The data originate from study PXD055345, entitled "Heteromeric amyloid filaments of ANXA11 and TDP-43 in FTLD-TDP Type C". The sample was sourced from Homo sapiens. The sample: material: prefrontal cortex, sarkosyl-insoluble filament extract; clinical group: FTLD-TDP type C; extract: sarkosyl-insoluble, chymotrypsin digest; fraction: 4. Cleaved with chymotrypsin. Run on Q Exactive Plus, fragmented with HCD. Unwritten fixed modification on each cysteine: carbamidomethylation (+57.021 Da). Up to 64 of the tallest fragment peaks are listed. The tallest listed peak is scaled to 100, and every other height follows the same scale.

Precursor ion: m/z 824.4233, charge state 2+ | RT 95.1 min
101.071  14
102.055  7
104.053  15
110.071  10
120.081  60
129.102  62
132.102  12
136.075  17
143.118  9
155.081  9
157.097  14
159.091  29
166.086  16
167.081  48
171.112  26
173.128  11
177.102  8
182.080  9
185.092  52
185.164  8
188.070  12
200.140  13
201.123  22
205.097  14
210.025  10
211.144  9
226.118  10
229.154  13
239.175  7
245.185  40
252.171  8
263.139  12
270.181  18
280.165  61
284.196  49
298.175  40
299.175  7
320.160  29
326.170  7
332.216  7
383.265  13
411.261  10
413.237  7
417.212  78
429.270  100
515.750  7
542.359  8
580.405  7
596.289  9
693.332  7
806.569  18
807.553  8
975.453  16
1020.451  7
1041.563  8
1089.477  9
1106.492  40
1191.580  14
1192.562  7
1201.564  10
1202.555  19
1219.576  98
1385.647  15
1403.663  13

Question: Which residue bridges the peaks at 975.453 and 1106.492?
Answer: Observed difference: 131.039. Matching residue: methionine (M). Residue mass: 131.040.

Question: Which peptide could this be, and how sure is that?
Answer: AKFGAQNEEMLPSIL
Confidence in the match: 0.98
Next best: -

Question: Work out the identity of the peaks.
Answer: 429.27 y4, 1219.58 b11, 280.17 int(LPS-H2O), 120.08 immonium F, 298.18 int(LPS), 1106.49 b10, 245.19 y2, 1202.56 b11-NH3, 975.45 b9, 104.05 immonium M, 1385.65 b13-H2O, 101.07 immonium Q, 1191.58 a11, 200.14 b2, 1403.66 b13, 132.10 y1, 1201.56 b11-H2O, 411.26 y4-H2O, 1089.48 b10-NH3, 542.36 y5, 332.22 y3, 693.33 b13-H2O(2+), 102.06 immonium E

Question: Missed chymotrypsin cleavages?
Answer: After F3; 1 in total.

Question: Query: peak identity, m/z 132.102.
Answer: Peak m/z 132.102 -> y1: the last residue (L), charge 1+.

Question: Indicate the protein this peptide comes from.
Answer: Coatomer subunit gamma-1 (COPG1, Q9Y678), residues 496 to 510.

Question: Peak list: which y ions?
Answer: y1, y2, y3, y4 and y5.